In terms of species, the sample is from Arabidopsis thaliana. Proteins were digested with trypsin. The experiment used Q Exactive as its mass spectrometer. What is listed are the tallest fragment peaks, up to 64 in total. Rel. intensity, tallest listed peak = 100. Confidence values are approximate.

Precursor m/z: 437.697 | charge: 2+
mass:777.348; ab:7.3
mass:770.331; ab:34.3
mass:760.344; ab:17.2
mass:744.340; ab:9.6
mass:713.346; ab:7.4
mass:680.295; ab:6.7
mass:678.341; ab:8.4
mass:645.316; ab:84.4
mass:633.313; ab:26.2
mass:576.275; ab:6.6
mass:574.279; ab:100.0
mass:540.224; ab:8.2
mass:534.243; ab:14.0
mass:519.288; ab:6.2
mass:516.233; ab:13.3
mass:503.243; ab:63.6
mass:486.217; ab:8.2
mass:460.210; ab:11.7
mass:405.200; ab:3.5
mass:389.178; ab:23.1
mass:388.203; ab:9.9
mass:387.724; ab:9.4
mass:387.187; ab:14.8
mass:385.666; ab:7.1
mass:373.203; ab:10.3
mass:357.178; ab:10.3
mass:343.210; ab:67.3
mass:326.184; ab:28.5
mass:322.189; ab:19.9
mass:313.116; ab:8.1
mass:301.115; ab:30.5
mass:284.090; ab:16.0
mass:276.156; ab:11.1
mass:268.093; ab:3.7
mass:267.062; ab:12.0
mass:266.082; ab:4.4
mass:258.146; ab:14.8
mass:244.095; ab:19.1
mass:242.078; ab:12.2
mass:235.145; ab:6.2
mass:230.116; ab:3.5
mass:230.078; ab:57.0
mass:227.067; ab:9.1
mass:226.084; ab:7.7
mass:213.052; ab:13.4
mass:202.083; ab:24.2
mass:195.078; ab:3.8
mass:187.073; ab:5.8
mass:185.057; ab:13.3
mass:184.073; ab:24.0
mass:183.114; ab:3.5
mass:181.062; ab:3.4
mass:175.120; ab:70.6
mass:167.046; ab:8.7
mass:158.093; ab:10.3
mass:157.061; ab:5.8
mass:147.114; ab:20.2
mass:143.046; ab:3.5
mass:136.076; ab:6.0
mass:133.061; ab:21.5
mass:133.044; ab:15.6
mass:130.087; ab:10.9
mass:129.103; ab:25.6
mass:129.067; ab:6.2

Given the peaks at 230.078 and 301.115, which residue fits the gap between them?
gap=71.037; residue=alanine (A); residue mass=71.037

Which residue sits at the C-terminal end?
Arginine, R.

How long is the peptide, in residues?
Number of residues: 8.

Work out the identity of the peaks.
- 133.044: immonium C(cam)
- 158.093: y1-NH3
- 175.120: y1
- 187.073: internal DA
- 202.083: a2
- 213.052: b2-NH3
- 230.078: b2
- 284.090: b3-NH3
- 301.115: b3
- 326.184: y3-NH3
- 343.210: y3
- 486.217: y4-NH3
- 503.243: y4
- 574.279: y5
- 645.316: y6
- 760.344: y7

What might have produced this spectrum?
NDAAC[Carbamidomethyl]PAR 0.99

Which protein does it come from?
Basic endochitinase B (CHI-B, P19171), residues 103 to 110 (not unique: other genes encoding it, 2).

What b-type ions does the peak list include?
b2 and b3.

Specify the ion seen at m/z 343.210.
Ion: y3. m/z: 343.210. Corresponds to the last 3 residues (PAR), charge 1+.

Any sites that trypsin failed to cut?
No site was missed.